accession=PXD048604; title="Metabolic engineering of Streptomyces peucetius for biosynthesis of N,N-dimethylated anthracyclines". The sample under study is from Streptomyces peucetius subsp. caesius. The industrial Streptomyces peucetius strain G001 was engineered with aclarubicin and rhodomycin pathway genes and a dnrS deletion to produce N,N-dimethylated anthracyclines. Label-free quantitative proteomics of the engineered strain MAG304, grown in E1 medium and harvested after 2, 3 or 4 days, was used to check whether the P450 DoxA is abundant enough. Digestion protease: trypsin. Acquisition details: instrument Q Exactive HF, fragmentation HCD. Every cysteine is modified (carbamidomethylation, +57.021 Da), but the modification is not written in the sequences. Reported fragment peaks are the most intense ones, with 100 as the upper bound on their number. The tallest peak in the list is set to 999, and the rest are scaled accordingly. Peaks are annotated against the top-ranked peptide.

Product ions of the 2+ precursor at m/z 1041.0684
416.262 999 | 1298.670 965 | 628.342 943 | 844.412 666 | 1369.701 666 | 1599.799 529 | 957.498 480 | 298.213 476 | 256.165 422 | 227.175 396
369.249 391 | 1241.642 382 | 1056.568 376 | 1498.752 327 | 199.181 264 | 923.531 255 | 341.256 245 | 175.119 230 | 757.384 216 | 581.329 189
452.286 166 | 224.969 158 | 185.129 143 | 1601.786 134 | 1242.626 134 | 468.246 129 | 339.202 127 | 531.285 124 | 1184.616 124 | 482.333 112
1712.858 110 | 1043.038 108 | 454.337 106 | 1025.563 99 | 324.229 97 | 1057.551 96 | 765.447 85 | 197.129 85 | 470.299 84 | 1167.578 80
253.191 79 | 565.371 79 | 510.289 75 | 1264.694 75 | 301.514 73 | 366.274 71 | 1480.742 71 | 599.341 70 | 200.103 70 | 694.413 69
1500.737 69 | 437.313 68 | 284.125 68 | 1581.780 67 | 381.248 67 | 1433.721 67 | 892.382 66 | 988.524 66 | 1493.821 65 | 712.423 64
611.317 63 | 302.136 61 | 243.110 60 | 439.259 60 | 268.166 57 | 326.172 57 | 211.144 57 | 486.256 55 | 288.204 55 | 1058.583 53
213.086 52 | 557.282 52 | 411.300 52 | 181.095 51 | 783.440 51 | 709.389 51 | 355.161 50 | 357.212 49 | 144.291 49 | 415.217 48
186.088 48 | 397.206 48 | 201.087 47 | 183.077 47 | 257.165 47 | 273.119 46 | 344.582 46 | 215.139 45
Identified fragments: y1+ at 175.119; int EA-H2O at 183.077; int LA at 185.129; int GQ at 186.088; int LT-H2O at 197.129; a2+ at 199.181; int EA at 201.087; int PD at 213.086; int LT at 215.139; b2+ at 227.175; int GGQ at 243.110; int LAA at 256.165; int TEA-H2O at 284.125; y2+ at 288.204; b3+ at 298.213; int TEA at 302.136; a4+ at 341.256; int AALT at 357.212; b4+ at 369.249; int ALTE at 415.217; y4+ at 416.262; a5+ at 454.337; b5+ at 482.333; y5+ at 531.285; b6-H2O+ at 565.371; y6-NH3+ at 611.317; y6+ at 628.342; b7-H2O+ at 694.413; b7+ at 712.423; y7+ at 757.384; b8-H2O+ at 765.447; y8+ at 844.412; y9+ at 957.498; b11+ at 1025.563; y10+ at 1056.568; y11+ at 1184.616; y12+ at 1241.642; y13+ at 1298.670; y14+ at 1369.701; y15-H2O+ at 1480.742; y15+ at 1498.752; y16-H2O+ at 1581.780; y16+ at 1599.799
Top hit: LLAALTEAGGQVLSEPDGALR
Match probability: 99%
Precursor error: +2.8 ppm
Intensity explained: 74%
Backbone bonds with an ion: 18 of 20
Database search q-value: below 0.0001
Neutral mass: 2080.122 Da